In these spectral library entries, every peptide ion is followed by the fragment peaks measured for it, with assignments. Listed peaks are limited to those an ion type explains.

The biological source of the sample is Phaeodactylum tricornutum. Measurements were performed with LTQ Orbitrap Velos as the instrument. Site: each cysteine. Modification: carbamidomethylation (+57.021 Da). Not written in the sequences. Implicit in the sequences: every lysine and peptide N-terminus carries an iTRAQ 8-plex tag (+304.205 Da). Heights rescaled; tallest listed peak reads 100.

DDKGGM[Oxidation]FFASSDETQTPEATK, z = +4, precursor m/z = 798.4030
199.1073 15 int TP
227.1028 20 int PE
230.1136 13 int TQ
420.2349 9 b1
425.2517 66 y5++
451.3163 23 y1
475.7774 10 y6++
535.2636 14 b2
552.3633 30 y2
614.8230 13 b6++
623.4016 32 y3
688.3582 28 b7++
752.4438 17 y4
761.8875 20 b8++
840.9325 8 b10++
841.4264 16 b10++ M+1
849.4966 100 y5
941.9571 23 b12++
942.4615 32 b12++ M+1
950.5467 23 y6
1006.4823 19 b13++
1006.9791 35 b13++ M+1
1047.9989 10 b14-H2O++
1048.4982 26 b14-NH3++
1056.9995 11 b14++
1057.5040 20 b14++ M+1
1112.5227 8 y18++
1121.0258 12 b15++
1171.5502 8 b16++
Probability: 0.99

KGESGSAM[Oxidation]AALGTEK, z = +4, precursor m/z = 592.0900
360.7123 17 y4-H2O++
417.2534 9 y5-H2O++
451.3159 35 y1
568.8270 8 b6-H2O++
577.8322 10 b6++
580.3587 24 y2
587.5791 7 precursor-H2O++++
587.8331 7 precursor-H2O++++ M+1
604.3464 8 b7-H2O++
613.3511 77 b7++
681.4073 18 y3
686.8692 100 b8++
720.4181 24 y4-H2O
722.3881 85 b9++
738.4284 71 y4
757.9068 99 b10++
814.4482 13 b11++
833.5027 13 y5-H2O
842.9609 7 b12++
851.5132 26 y5
Probability: 0.90

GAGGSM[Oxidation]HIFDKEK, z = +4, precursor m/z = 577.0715
110.0711 47 immonium H
451.3164 11 y1
459.7231 37 b7++
506.8301 15 y3++
508.9696 14 y7+++
516.2664 8 b8++
547.3125 6 b4
561.0713 76 precursor-CH4SO++++
561.3229 75 precursor-CH4SO++++ M+1
564.3447 13 y4++
580.3546 9 y2
616.3355 9 b5-H2O
634.3460 12 b5
637.8795 100 y5++
694.4217 26 y6++
717.3793 20 b6-CH4SO
762.9518 9 y7++
781.3784 27 b6
Probability: 0.99